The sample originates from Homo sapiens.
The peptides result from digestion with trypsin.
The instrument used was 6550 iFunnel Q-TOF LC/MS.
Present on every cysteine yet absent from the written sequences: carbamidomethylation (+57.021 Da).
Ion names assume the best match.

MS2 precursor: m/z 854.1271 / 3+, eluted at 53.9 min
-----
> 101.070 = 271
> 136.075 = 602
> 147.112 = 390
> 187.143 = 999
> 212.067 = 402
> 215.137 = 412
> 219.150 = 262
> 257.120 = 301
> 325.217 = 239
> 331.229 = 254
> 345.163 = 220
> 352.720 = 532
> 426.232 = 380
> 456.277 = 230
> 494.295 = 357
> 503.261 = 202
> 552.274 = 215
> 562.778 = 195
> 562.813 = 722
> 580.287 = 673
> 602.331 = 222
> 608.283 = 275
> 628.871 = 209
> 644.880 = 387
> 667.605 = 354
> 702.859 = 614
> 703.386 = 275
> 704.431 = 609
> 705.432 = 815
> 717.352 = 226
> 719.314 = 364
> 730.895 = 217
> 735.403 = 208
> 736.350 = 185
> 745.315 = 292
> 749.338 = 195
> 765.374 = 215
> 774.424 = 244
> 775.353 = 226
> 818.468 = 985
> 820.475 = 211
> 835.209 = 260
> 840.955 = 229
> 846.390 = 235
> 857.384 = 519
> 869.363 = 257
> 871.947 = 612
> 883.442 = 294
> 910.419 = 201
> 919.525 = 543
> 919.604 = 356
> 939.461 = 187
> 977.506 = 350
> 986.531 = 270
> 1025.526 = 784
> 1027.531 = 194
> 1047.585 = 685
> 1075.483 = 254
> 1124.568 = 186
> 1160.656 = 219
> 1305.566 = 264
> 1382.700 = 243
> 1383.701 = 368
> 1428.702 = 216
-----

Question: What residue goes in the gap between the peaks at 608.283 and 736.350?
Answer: The gap is 128.067, which matches glutamine (Q), residue mass 128.059.

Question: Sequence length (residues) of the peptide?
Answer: It has 21 residues.

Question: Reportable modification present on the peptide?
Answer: No, nothing to report.

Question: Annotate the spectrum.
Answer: 147.112 = y1, 331.229 = y3, 494.295 = y4, 704.431 = y6, 352.720 = y6^2, 818.468 = y7, 919.525 = y8, 1047.585 = y9, 1160.656 = y10, 215.137 = b2, 608.283 = b5, 736.350 = b6, 977.506 = b8, 1124.568 = b9, 628.871 = y11-NH3^2, 719.314 = b6-NH3, 846.390 = b7-H2O, 1382.700 = b11-H2O, 1383.701 = b11-NH3, 187.143 = a2, 426.232 = internal-TNPL, 456.277 = internal-LLQT, 101.070 = immonium Q, 136.075 = immonium Y

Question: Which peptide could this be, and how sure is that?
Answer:
#1 TLETYQQLFYLLQTNPLYLAK - 0.99

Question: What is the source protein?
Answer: Ras GTPase-activating-like protein IQGAP2 (IQGAP2, Q13576), residues 881 to 901.

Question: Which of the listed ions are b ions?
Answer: b2, b5, b6, b8 and b9.

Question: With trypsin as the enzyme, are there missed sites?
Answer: No missed cleavages.

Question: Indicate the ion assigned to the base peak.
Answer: m/z 187.143 is labelled a2, which refers to the first 2 residues (TL), charge 1+, minus CO.